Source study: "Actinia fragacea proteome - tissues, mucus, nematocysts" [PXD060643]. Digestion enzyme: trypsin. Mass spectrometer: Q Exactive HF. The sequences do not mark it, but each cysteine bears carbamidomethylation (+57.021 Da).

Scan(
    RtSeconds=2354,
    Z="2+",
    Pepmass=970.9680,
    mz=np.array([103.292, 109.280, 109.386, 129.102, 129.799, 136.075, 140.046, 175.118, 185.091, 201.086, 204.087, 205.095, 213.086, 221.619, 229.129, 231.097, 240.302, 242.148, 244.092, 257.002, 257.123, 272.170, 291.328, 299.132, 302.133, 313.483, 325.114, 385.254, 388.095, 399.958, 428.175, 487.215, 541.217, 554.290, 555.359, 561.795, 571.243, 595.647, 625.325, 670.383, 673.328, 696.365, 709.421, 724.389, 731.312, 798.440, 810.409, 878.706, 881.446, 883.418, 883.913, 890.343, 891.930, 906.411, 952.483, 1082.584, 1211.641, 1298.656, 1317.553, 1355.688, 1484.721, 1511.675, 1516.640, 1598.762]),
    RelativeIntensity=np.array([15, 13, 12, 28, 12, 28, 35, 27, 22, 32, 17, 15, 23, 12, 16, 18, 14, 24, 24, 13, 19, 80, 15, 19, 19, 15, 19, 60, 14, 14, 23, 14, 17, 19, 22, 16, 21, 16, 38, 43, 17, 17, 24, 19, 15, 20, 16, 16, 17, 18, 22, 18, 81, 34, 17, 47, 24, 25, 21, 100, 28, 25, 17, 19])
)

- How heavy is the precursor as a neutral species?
  With 1.00728 as the proton mass, (m/z − 1.00728) × 2 = 1939.921 Da.

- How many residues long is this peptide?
  Length: 19 residues.

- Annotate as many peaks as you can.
  175.118 y1, 272.170 y2, 299.132 internal PSN, 385.254 y3, 428.175 internal PSNE, 555.359 y5, 670.383 y6, 798.440 y7, 883.418 y17-NH3^2, 883.913 y17-NH3^2 iso1, 891.930 y17^2, 1082.584 y10, 1211.641 y11, 1298.656 y12, 1355.688 y13, 1484.721 y14, 1598.762 y15

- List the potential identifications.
  - GTPSNEGSEGNLQDAVIPR, probability 0.99

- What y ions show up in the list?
  y1, y2, y3, y5, y6, y7, y10, y11, y12, y13, y14, y15 and y17.

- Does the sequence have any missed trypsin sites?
  No, none.